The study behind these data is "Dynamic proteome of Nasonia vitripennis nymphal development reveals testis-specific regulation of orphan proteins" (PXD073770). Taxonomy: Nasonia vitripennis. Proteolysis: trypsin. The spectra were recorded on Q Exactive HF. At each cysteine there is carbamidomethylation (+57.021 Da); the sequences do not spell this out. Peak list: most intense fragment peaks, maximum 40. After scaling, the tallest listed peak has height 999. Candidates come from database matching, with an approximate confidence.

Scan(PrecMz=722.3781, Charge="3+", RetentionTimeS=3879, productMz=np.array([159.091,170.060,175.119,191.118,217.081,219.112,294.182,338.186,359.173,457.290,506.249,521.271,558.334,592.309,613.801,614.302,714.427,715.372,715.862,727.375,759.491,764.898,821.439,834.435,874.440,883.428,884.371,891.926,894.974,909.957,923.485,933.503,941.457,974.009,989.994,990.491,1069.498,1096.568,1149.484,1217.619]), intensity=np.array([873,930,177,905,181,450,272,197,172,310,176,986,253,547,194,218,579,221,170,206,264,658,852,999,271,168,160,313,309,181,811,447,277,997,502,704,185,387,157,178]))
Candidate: AFTGFIVERDWEGVTPGRK (confidence 99%)
Mods: none
Theoretical neutral mass: 2164.1065 Da
Precursor error: +2.7 ppm
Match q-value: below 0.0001
Protein: Medium-chain specific acyl-CoA dehydrogenase, mitochondrial (100114108, A0A7M7QWU1)
Protein positions: 208-226
Neutral mass: 2164.112 Da
Stretches of unproven order: A1-F2, V7-E12, G13-V14, P16-K19
Fragment matches:
| m/z | ion |
|---|---|
| 159.091 | imm. W |
| 191.118 | a2 |
| 219.112 | b2 |
| 359.173 | b4-H2O |
| 457.290 | y4 |
| 558.334 | y5 |
| 714.427 | y7 |
| 764.898 | y13++ |
| 821.439 | y14++ |
| 894.974 | y15++ |
| 923.485 | y16++ |
| 974.009 | y17++ |
Further peaks fit a co-eluting peptide: WPVEEQDGKYVLEAPGGYK, charge 3, m/z 722.36; its peaks: y5 521.271, y6 592.309, y8 834.435, y9 933.503, b9 1069.498, y10 1096.568